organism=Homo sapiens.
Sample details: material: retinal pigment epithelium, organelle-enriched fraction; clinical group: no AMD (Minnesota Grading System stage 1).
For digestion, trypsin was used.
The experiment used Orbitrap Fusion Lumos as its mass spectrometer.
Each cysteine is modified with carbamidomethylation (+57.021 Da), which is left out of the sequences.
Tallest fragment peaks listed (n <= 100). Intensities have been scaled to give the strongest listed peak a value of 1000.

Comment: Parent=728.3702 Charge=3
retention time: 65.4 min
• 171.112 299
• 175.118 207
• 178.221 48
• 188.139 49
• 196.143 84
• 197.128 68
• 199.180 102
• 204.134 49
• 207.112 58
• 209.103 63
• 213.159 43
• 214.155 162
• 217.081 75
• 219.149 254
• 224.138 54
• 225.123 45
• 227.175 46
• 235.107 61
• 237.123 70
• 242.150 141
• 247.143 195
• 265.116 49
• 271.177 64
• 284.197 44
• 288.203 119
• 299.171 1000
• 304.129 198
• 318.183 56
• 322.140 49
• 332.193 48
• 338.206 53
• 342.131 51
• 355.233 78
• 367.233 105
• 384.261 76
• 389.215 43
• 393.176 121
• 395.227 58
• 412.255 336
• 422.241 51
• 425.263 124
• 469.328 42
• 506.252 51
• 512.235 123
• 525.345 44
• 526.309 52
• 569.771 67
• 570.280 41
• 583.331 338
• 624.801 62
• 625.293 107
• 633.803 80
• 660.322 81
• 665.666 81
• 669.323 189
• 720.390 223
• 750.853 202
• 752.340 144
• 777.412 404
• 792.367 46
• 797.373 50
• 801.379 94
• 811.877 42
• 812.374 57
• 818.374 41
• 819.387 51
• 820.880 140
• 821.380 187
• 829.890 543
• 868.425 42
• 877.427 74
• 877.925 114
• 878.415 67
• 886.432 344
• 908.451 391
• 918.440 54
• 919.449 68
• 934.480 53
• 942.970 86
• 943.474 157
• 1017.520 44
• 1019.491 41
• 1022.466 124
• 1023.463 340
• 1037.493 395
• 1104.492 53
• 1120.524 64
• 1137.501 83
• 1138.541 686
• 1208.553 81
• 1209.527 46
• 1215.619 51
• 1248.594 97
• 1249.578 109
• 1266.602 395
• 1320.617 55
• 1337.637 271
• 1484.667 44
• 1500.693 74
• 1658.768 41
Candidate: GLQIIGTYAQTEMGHGTHLR
Assignment confidence: 0.99
PTMs: none; Chemical formula: C94H151N29O29S; Theoretical neutral mass: 2182.0953 Da; Mass error: -3.0 ppm; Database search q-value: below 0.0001; Source protein: Peroxisomal acyl-coenzyme A oxidase 1 (ACOX1, Q15067); Protein's organism: Homo sapiens; Order not fixed by the main ion series: G1-L2
Annotated peaks:
171.112: b2
175.118: y1
199.180: internal-II-CO
207.112: internal-YA-CO
214.155: internal-LQ-CO
227.175: internal-II
235.107: internal-YA
237.123: internal-TY-CO
242.150: internal-LQ
265.116: internal-TY
271.177: a3
284.197: internal-IIG
288.203: y2
299.171: b3
304.129: internal-GTY-H2O
322.140: internal-GTY
355.233: internal-LQI
384.261: a4
393.176: internal-GTYA
395.227: b4-NH3
412.255: b4
425.263: y3
526.309: y4
569.771: y10²⁺
583.331: y5
624.801: y11-H2O²⁺
625.293: y11-NH3²⁺
633.803: y11²⁺
660.322: y12-H2O²⁺
669.323: y12²⁺
720.390: y6
750.853: y13²⁺
777.412: y7
801.379: y14²⁺
821.380: y15-NH3²⁺
829.890: y15²⁺
877.427: y16-H2O²⁺
877.925: y16-NH3²⁺
886.432: y16²⁺
908.451: y8
942.970: y17²⁺
943.474: y17²⁺ M+1
1019.491: y9-H2O
1037.493: y9
1120.524: y10-H2O
1138.541: y10
1248.594: y11-H2O
1249.578: y11-NH3
1266.602: y11
1320.617: y12-NH3
1337.637: y12
1500.693: y13
1658.768: y15